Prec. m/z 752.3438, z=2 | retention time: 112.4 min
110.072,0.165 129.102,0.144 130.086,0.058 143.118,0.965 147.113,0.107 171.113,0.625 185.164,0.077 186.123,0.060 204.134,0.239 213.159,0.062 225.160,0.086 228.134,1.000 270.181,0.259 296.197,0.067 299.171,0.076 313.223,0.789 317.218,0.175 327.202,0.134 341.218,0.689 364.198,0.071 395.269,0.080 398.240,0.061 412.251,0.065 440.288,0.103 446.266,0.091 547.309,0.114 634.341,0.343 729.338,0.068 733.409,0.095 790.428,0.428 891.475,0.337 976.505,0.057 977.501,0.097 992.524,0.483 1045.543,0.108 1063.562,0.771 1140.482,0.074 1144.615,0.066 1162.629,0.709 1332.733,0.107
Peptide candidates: none found

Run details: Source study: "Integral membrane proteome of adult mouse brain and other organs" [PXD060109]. The specimen is from Mus musculus. Recorded for this sample: genotype: wild type; material: skeletal muscle; extract: integral membrane fraction (carbonate-extracted); time: adult. Digestion of the proteins employed trypsin.